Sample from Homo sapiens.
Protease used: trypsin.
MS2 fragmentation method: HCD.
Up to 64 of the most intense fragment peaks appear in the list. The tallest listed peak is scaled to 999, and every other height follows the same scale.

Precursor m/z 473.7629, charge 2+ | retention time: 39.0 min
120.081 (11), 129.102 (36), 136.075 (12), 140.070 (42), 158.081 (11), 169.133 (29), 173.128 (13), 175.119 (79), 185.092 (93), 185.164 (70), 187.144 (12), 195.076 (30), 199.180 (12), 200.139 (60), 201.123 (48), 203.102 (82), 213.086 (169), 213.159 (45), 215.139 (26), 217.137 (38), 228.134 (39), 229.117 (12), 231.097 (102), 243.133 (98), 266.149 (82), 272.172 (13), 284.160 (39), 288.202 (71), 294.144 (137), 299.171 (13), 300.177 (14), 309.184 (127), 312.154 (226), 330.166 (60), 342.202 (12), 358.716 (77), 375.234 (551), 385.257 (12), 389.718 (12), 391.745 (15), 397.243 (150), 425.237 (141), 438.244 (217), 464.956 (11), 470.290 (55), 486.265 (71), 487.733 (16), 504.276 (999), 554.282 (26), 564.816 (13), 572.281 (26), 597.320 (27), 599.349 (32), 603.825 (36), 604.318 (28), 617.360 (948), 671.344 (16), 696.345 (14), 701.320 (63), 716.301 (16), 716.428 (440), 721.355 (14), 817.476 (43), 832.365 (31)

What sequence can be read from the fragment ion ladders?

For the precursor at m/z 473.7629 in charge state 2+, the neutral mass is 945.511 Da.

y-ion series, C-terminus onward, starting at 19.018 (water plus a proton):
y1 175.119: +156.101 = R
y2 288.202: +113.083 = L/I
y3 375.234: +87.032 = S
y4 504.276: +129.042 = E
y5 617.360: +113.084 = L/I
y6 716.428: +99.068 = V
y7 817.476: +101.048 = T
Interval from the last y ion to the full peptide (MH+): 129.04 = perhaps E

b-ion ladder, read starting at the N-terminus, from a single proton (1.007):
b2 231.097: +230.090 = a gap that fits E + T, or M + V (order open)
b3 330.166: +99.069 = V

What the steps support is <gap 129.04>TVLESLR; they leave the rest open. L is written for L/I.

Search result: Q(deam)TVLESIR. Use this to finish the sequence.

- Q(deam): calculated 129.043, observed 129.04
Total: 945.513 Da calculated, 945.511 Da from the precursor.

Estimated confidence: 99%
Peak annotations: 173.128: TV-28 internal | 175.119: y1 | 185.164: VL-28 internal | 201.123: TV internal | 203.102: a2 | 213.086: b2-18 | 213.159: VL internal | 215.139: LE-28 internal | 231.097: b2 | 243.133: LE internal | 288.202: y2 | 300.177: y5-18^2+ | 309.184: y5^2+ | 312.154: b3-18 | 330.166: b3 | 342.202: VLE internal | 358.716: y6^2+ | 375.234: y3 | 425.237: b4-18 | 486.265: y4-18 | 504.276: y4 | 554.282: b5-18 | 599.349: y5-18 | 617.360: y5 | 716.428: y6 | 817.476: y7